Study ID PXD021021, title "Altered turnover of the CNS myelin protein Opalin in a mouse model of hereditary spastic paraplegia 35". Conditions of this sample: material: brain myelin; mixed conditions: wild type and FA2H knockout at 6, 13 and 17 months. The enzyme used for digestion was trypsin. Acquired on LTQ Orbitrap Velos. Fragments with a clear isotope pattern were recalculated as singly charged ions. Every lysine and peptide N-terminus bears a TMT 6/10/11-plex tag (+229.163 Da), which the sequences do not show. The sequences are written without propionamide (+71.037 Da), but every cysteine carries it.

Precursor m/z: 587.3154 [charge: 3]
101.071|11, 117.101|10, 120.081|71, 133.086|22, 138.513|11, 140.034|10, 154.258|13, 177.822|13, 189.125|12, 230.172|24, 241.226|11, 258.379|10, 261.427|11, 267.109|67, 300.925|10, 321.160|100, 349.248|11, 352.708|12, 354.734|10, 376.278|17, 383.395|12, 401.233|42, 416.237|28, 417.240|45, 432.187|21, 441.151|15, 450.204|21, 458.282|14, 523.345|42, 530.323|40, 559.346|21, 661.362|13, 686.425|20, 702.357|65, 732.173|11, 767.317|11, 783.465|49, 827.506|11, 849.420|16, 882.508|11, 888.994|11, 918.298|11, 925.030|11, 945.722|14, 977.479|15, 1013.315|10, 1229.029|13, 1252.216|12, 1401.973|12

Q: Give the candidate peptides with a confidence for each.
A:
- EVEDFQPYFK | 0.99

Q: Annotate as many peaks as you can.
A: 376.278 is y(1); 523.345 is y(2); 783.465 is y(4); 458.282 is b(2); 702.357 is b(4); 849.420 is b(5); 977.479 is b(6); 101.071 is imm. Q; 120.081 is imm. F; 230.172 is cleaved tag

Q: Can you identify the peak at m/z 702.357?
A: m/z 702.357: b(4), the first 4 residues (EVED), charge 1+.

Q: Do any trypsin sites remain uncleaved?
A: No missed cleavages.

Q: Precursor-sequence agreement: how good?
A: The calculated m/z comes out at 587.3151, for an error of +0.5 ppm.

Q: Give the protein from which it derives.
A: Peroxiredoxin-like 2A (Prxl2a, Q9CYH2), residues 109 to 118.